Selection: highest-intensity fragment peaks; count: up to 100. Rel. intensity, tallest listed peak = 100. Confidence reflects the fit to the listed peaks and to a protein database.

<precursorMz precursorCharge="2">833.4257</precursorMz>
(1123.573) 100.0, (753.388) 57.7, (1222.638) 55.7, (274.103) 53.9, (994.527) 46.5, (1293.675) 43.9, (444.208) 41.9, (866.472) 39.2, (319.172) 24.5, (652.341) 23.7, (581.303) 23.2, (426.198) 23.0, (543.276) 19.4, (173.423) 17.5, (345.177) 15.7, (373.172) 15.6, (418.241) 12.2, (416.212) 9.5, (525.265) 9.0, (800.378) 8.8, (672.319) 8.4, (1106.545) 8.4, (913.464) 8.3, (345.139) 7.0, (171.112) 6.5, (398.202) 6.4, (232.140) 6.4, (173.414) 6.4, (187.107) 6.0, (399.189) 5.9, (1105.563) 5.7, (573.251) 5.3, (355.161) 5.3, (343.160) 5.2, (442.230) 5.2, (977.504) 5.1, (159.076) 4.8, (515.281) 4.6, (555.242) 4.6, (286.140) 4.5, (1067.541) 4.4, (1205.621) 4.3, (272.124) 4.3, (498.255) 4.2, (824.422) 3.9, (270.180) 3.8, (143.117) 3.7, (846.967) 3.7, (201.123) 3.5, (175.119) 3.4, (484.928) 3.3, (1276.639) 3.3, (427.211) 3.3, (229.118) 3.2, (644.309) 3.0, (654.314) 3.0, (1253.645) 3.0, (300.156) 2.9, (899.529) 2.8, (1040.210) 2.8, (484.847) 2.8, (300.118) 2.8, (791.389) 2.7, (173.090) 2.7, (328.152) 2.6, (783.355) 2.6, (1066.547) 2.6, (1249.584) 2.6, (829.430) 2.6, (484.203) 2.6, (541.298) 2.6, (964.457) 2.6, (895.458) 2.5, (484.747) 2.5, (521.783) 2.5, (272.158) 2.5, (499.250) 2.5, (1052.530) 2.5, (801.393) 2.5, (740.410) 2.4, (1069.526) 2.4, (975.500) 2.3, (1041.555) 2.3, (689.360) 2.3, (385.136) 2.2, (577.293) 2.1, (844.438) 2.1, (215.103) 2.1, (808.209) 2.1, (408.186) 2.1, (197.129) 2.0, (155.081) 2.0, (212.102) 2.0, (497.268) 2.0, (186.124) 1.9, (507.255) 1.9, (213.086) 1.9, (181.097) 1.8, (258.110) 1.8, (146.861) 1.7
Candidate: TGDVAVEQLTAYVSGR [99%]
Modifications: none; Elemental formula: C71H116N20O26; Error: -0.1 ppm; Matched intensity: 82%; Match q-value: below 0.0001; From protein: PTS system trehalose-specific EIIBC component (treP, A0AA41K487); Order not shown by the fragments: T1-G2
Matched peaks:
y10: 1123.573
y7: 753.388
y11: 1222.638
b3: 274.103
y9: 994.527
y12: 1293.675
b5: 444.208
y8: 866.472
y3: 319.172
y6: 652.341
y5: 581.303
b5-H2O: 426.198
b6: 543.276
a4: 345.177
b4: 373.172
y4: 418.241
a5: 416.212
b6-H2O: 525.265
b8: 800.378
b7: 672.319
y10-NH3: 1106.545
b9: 913.464
int VA: 171.112
y2: 232.140
int VS: 187.107
y10-H2O: 1105.563
b4-H2O: 355.161
int GDVA: 343.160
y9-NH3: 977.504
b2: 159.076
a6: 515.281
int DVA: 286.140
b11-H2O: 1067.541
y11-NH3: 1205.621
int GDV: 272.124
precursor-H2O²⁺: 824.422
int VAV: 270.180
int VA-CO: 143.117
int VE-CO: 201.123
y1: 175.119
int VE: 229.118
b7-H2O: 654.314
int AVE: 300.156
int TA: 173.090
b8-NH3: 783.355
b9-H2O: 895.458
int DV: 215.103
int TA-H2O: 155.081
int EQ: 258.110

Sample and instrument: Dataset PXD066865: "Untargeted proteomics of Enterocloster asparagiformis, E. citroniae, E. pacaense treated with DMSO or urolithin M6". The digestion used trypsin. Acquisition was done on Orbitrap Fusion.